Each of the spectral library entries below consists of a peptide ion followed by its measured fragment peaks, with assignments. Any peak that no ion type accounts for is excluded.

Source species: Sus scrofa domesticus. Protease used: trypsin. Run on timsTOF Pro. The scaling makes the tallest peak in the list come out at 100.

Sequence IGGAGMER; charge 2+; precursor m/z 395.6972
304.16; 2 y2
330.15; 1 y7-H2O(2+)
492.22; 15 y4
563.26; 3 y5
620.28; 26 y6
677.30; 100 y7
ID confidence: 99%

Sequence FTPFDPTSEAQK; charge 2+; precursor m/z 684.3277
257.16; 2 y2-H2O
314.13; 3 internal DPT
360.15; 19 internal PFD
493.24; 6 b4
511.75; 6 y9(2+)
560.27; 100 y10(2+)
610.79; 7 y11(2+)
663.32; 8 y6
675.32; 9 precursor-H2O(2+)
675.82; 13 precursor-H2O(2+) 13C
760.38; 41 y7
875.41; 30 y8
1022.48; 4 y9
1119.53; 28 y10
ID confidence: 99%

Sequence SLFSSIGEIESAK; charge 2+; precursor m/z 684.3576
288.16; 4 y3-NH3
348.19; 6 b3
407.23; 5 a4
423.73; 4 y8(2+)
434.22; 10 y4
435.22; 6 b4
458.74; 5 y9-NH3(2+)
504.24; 6 b5-H2O
547.31; 13 y5
575.29; 4 y11-H2O(2+)
584.30; 11 y11(2+)
617.32; 7 b6-H2O
640.84; 5 y12(2+)
675.35; 3 precursor-H2O(2+)
675.86; 9 precursor-NH3(2+)
676.35; 13 y6
733.37; 100 y7
846.45; 40 y8
933.48; 46 y9
1020.52; 93 y10
1149.58; 11 y11-H2O
1167.59; 10 y11
ID confidence: 99%

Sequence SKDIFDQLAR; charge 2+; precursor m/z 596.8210
426.24; 9 b4-H2O
487.30; 26 y4
587.82; 11 precursor-H2O(2+)
602.33; 8 y5
749.39; 100 y6
862.48; 34 y7
977.50; 59 y8
ID confidence: 99%

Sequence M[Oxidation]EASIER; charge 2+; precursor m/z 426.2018
249.09; 9 a2
277.09; 4 b2
284.12; 3 b3-CH4SO
304.16; 6 y2
348.12; 9 b3
394.20; 43 precursor-CH4SO(2+)
417.24; 13 y3
417.69; 12 precursor-NH3(2+)
435.16; 3 b4
504.28; 63 y4
575.31; 100 y5
704.35; 36 y6
ID confidence: 98%